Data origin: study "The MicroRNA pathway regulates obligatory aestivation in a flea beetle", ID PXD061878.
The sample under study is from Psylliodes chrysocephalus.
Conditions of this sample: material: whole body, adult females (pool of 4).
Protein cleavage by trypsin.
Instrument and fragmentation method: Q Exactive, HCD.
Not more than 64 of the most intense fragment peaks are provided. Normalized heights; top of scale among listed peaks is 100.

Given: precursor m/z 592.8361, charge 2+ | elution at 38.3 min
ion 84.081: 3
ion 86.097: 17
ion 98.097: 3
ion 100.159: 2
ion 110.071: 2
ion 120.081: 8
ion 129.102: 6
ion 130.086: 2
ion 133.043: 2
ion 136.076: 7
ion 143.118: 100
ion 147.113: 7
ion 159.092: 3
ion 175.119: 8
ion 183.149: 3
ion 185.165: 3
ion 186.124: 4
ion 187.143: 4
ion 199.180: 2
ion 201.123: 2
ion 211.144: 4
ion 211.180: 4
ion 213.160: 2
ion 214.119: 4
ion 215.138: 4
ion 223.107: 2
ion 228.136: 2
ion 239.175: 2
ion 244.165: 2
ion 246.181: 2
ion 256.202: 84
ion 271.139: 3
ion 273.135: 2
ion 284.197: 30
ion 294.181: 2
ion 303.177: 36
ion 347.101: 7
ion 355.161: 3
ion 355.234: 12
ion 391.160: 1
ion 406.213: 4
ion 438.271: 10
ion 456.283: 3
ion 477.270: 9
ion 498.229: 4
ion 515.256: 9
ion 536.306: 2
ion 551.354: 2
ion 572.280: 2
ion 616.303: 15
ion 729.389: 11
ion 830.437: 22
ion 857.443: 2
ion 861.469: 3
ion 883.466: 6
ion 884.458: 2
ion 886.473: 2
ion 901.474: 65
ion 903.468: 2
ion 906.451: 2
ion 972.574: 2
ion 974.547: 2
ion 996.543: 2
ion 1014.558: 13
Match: [Carbamidomethyl]-ILATITPDQR (0.80) or something unlisted (0.20)
What each peak is: a1 at 143.118, a2 at 256.202, y8 at 901.474, y2 at 303.177, b2 at 284.197, y7 at 830.437, immonium L/I at 86.097, y5 at 616.303, y9 at 1014.558, b3 at 355.234, y6 at 729.389, b4-18 at 438.271, y4 at 515.256, y1 at 175.119, y8-18 at 883.466, y4-17 at 498.229, internal TI-28 at 187.143, internal TI at 215.138, b4 at 456.283, b5-18 at 551.354, y9-18 at 996.543